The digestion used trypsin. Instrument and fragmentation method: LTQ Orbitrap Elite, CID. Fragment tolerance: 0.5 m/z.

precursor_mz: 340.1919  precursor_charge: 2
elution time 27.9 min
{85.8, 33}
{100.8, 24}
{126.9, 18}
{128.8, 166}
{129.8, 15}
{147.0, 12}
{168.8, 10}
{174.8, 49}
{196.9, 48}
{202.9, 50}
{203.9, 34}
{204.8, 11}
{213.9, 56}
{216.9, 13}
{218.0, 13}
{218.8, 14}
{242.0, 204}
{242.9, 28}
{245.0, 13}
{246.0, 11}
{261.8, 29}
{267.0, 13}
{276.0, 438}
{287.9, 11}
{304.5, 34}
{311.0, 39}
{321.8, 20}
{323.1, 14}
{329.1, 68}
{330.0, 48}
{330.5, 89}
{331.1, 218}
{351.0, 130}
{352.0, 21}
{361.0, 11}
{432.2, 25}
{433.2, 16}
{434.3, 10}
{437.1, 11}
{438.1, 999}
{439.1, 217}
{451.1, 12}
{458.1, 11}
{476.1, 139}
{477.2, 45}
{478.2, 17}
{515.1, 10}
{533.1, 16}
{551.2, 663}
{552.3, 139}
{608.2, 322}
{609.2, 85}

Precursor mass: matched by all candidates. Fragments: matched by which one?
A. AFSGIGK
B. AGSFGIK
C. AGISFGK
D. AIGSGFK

Answer: C
Per candidate, the matched b and y ions number 7 for A, 7 for B, 13 for C and 8 for D.

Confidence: 0.98
Fragment assignments: 85.8 imm(L/I) | 100.8 a2 | 128.8 b2 | 242.0 b3 | 276.0 y5^2 | 304.5 y6^2 | 311.0 b4-18 | 329.1 b4 | 331.1 precursor-18^2 | 351.0 y3 | 352.0 y3 M+1 | 438.1 y4 | 439.1 y4 M+1 | 476.1 b5 | 477.2 b5 M+1 | 551.2 y5 | 552.3 y5 M+1 | 608.2 y6 | 609.2 y6 M+1